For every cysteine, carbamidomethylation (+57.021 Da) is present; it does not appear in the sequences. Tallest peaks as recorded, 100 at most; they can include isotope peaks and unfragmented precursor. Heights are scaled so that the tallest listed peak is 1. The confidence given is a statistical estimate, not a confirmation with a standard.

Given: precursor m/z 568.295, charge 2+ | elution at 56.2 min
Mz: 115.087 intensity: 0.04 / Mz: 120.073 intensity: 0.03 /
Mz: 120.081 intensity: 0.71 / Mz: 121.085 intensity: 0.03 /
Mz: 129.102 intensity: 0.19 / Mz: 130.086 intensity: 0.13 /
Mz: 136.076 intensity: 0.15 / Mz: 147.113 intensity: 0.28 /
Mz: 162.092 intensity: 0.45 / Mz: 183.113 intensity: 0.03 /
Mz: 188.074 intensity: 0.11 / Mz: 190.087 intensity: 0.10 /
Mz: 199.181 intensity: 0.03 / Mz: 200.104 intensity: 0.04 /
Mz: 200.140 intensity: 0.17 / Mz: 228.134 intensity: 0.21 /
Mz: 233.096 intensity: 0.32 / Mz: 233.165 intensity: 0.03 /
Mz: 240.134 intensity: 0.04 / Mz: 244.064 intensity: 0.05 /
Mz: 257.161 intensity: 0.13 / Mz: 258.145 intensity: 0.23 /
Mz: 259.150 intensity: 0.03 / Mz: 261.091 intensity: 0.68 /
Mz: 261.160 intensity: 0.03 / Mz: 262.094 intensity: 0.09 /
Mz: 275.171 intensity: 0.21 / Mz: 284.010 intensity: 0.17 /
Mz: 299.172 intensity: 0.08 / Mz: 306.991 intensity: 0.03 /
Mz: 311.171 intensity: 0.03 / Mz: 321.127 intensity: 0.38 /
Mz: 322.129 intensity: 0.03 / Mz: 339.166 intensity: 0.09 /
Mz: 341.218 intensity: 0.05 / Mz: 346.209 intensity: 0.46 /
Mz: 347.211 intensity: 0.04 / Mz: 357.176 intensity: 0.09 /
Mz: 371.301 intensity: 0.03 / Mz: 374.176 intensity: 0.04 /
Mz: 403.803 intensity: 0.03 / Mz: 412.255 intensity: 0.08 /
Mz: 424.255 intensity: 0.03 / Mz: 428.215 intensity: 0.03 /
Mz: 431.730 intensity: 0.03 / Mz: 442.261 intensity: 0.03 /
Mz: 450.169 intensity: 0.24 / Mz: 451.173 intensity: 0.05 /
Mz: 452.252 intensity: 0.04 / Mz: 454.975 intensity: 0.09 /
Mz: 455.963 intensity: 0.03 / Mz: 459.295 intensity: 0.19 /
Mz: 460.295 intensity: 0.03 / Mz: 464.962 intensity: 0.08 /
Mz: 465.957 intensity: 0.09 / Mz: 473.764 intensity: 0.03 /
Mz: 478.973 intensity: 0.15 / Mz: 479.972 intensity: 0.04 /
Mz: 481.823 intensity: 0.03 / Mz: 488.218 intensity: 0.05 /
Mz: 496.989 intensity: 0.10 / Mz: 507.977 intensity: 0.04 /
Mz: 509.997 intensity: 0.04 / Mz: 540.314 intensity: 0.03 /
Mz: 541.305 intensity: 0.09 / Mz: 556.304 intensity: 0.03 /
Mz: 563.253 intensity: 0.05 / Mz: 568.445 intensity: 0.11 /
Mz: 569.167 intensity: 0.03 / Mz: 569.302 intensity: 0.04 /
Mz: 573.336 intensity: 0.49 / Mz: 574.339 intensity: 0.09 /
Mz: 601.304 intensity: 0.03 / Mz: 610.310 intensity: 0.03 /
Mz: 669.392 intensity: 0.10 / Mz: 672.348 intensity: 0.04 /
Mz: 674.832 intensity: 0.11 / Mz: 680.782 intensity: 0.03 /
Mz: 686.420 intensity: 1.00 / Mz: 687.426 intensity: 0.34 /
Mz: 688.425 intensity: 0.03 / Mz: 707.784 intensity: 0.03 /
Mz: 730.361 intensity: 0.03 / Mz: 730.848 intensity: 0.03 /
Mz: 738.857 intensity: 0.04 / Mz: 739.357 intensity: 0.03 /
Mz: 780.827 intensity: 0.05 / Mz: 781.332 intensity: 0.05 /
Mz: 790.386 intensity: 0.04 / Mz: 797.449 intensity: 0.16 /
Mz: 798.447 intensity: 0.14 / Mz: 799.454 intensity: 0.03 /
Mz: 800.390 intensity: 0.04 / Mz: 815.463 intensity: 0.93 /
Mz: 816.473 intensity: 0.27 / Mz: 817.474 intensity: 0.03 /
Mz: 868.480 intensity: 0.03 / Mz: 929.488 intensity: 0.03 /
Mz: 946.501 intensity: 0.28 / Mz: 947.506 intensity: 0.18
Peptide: [+42.0106]-FMELNLAQK (confident, 99%)
PTMs: acetylation on the N-terminus
Calculated monoisotopic mass: 1134.5743 Da
Share of listed intensity explained: 80%
Taxon: Homo sapiens
Residues the ladder does not order: none
Assignments: 147.113 (y1+); 275.171 (y2+); 346.209 (y3+); 459.295 (y4+); 573.336 (y5+); 686.420 (y6+); 815.463 (y7+); 946.501 (y8+); 190.087 (b1+); 321.127 (b2+); 450.169 (b3+); 563.253 (b4+); 790.386 (b6+); 129.102 (y1-H2O+); 130.086 (y1-NH3+); 257.161 (y2-H2O+); 258.145 (y2-NH3+); 556.304 (y5-NH3+); 669.392 (y6-NH3+); 797.449 (y7-H2O+); 162.092 (a1+); 200.104 (internal AQ); 200.140 (internal LN-CO); 228.134 (internal LN); 233.096 (internal ME-CO); 261.091 (internal ME); 299.172 (internal NLA); 339.166 (internal ELN-H2O); 341.218 (internal LNL); 357.176 (internal ELN); 374.176 (internal MEL); 412.255 (internal LNLA); 488.218 (internal MELN); 120.081 (immonium F); 121.085 (immonium F iso1); 259.150 (y2-NH3+ iso1); 262.094 (internal ME iso1); 322.129 (b2+ iso1); 347.211 (y3+ iso1); 451.173 (b3+ iso1); 460.295 (y4+ iso1); 574.339 (y5+ iso1); 687.426 (y6+ iso1); 688.425 (y6+ iso2); 798.447 (y7-H2O+ iso1); 799.454 (y7-H2O+ iso2); 816.473 (y7+ iso1); 817.474 (y7+ iso2); 947.506 (y8+ iso1)

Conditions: The sample was obtained from Homo sapiens. Protein digestion was performed with trypsin. Fragmented by HCD.